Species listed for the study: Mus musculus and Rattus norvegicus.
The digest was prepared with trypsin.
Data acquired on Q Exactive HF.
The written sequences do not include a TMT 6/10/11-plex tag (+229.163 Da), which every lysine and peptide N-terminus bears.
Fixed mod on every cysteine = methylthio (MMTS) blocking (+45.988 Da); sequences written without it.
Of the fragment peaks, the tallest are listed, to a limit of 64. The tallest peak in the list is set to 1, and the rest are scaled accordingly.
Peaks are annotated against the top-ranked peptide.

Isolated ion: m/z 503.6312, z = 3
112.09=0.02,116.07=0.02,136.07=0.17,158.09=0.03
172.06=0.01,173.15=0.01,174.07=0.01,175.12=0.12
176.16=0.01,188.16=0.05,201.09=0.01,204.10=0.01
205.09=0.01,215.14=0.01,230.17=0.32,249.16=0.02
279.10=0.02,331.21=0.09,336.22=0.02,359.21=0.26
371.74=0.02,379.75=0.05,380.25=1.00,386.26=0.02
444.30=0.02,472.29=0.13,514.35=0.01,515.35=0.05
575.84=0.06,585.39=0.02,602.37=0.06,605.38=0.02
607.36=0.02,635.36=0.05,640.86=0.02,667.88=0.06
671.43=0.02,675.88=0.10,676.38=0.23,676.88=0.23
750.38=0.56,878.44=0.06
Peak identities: 175.12 = y(1) +R, 380.25 = y(5)^2, 575.84 = y(8)^2 +LYD, 359.21 = b(1) +E, 472.29 = b(2) +L, 635.36 = b(3) +Y, 750.38 = b(4) +D, 878.44 = b(6) +AG, 667.88 = b(8)^2 +VK, 158.09 = y(1)-17, 515.35 = y(2)-17, 671.43 = y(4)-17, 336.22 = y(4)-17^2, 371.74 = y(5)-17^2, 331.21 = a(1), 444.30 = a(2), 607.36 = a(3), 279.10 = int. YD, 514.35 = int. GVK, 585.39 = int. AGVK, 112.09 = R-17 immonium, 136.07 = Y immonium, 230.17 = whole tag
Proposed sequence: ELYDAGVKR 0.99
Formula: C62[13C]8H115N15[15N]2O19; Theoretical neutral mass: 1507.8764 Da; Mass error: -3.1 ppm; Bond coverage: 6 of 8; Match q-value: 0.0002; Measured neutral mass: 1507.872 Da; Order not fixed by the main ion series: A5-G6, V7-K8